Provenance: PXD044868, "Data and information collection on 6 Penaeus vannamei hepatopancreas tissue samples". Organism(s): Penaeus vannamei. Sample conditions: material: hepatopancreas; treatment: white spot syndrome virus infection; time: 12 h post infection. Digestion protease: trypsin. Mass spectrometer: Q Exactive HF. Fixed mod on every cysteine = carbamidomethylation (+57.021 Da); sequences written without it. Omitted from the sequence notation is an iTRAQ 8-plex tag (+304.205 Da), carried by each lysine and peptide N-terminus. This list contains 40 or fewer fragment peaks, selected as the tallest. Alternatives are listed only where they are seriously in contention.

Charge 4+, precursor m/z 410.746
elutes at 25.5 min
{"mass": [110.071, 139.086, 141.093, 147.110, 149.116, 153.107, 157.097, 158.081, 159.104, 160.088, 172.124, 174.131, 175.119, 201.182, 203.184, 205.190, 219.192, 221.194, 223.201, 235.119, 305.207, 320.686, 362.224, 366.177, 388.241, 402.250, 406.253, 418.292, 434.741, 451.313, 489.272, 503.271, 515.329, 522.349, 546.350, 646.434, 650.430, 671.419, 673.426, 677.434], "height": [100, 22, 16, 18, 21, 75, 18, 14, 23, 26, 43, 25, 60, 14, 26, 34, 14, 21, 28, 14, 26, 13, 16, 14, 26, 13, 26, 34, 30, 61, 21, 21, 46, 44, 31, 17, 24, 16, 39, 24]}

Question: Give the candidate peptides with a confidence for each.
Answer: TPHLDHLAK 0.99

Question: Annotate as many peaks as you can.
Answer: Imm-H 110.071, cleaved tag 305.207, b3^2 320.686, b1 406.253, b5^2 434.741, y1 451.313, b6^2 503.271, y2 522.349